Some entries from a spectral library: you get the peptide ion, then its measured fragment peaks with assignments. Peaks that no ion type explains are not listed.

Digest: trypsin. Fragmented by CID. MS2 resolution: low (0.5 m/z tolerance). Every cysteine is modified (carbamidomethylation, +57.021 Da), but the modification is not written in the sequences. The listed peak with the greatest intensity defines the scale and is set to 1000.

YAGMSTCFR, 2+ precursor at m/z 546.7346
  207.07, 193 (a2)
  235.11, 213 (b2)
  292.02, 128 (b3)
  322.25, 73 (y2)
  423.37, 81 (b4)
  464.28, 109 (y3-H2O)
  482.29, 112 (y3)
  510.42, 143 (b5)
  583.32, 287 (y4)
  670.46, 811 (y5)
  801.32, 52 (y6)
  858.54, 1000 (y7)
  859.43, 54 (y7 iso1)
  918.49, 52 (b8)
  929.37, 90 (y8)
ID confidence: 99%

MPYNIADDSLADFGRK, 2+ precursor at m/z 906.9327
  360.27, 101 (y3)
  374.29, 176 (b3-H2O)
  392.27, 236 (b3)
  489.40, 121 (y4-H2O)
  507.40, 748 (y4)
  508.41, 123 (y4 iso1)
  591.29, 72 (a5)
  602.40, 102 (b5-NH3)
  604.29, 67 (y5-H2O)
  619.30, 117 (b5)
  622.43, 182 (y5)
  673.39, 90 (b6-NH3)
  693.51, 230 (y6)
  694.44, 66 (y6 iso1)
  711.62, 310 (y13++)
  792.97, 357 (y14++)
  805.44, 274 (b7)
  806.36, 154 (b7 iso1)
  834.05, 136 (b15++)
  841.66, 373 (y15++)
  893.51, 1000 (y8)
  894.69, 181 (y8 iso1)
  1008.57, 605 (y9)
  1009.58, 298 (y9 iso1)
  1105.55, 109 (y10-H2O)
  1123.57, 347 (y10)
  1124.51, 84 (y10 iso1)
  1194.56, 775 (y11)
  1404.83, 70 (y13-NH3)
  1421.79, 272 (y13)
ID confidence: 99%